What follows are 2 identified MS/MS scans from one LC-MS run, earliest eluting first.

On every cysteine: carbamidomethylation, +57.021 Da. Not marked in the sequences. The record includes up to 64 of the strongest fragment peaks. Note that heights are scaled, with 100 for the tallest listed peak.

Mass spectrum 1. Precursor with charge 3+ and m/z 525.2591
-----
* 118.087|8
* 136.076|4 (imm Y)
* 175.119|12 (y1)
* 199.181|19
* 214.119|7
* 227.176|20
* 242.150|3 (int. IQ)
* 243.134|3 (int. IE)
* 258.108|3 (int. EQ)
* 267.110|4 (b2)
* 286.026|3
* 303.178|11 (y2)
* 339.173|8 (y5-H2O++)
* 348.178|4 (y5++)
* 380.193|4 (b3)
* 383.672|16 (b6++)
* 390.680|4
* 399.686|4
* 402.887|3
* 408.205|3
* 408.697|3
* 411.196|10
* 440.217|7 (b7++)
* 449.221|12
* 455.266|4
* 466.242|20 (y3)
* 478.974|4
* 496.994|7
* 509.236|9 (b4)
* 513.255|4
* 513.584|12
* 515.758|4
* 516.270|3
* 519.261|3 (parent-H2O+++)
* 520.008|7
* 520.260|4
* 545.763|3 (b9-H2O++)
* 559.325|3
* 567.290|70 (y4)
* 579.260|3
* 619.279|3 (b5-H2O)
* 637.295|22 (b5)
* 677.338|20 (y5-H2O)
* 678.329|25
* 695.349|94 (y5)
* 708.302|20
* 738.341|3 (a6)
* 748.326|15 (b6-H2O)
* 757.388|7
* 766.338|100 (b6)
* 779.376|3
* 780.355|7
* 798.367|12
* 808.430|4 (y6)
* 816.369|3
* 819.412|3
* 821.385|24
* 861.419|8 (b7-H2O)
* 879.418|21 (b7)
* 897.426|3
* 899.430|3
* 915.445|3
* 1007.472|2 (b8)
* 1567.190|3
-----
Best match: EHIEQQ(+0.98)IQTYQR
Probability correct: 0.98
Precursor error: +1.4 ppm
Share of listed intensity explained: 64%
Protein: Exocyst complex component 7 (EXOC7, Q9UPT5)
Protein's organism: Homo sapiens

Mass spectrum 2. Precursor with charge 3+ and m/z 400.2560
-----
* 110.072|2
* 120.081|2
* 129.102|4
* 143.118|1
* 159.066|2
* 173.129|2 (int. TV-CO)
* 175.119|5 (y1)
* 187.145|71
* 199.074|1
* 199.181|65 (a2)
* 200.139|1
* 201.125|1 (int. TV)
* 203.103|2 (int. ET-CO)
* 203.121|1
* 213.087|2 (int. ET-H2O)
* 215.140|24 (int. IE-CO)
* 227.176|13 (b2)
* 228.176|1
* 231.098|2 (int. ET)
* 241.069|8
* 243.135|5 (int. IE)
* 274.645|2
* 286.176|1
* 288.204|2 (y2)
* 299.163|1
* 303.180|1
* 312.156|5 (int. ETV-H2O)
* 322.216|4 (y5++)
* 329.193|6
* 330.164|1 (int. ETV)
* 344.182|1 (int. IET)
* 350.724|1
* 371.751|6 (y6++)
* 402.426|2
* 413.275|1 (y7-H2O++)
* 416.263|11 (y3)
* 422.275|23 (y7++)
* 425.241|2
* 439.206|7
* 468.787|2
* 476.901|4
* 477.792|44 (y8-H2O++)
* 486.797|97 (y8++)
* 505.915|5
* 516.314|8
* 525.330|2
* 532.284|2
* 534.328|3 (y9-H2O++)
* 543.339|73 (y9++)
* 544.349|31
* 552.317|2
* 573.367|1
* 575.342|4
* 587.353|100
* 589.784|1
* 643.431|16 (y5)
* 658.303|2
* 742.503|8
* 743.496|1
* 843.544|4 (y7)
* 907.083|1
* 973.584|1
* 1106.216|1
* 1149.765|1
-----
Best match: LIETVVKQLR
Probability correct: 0.99
Precursor error: +1.4 ppm
Share of listed intensity explained: 58%
Protein: Exocyst complex component 6 (EXOC6, Q8TAG9)
Protein's organism: Homo sapiens

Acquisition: The sample was taken from Homo sapiens. Digestion: trypsin. Peptides were fragmented with HCD.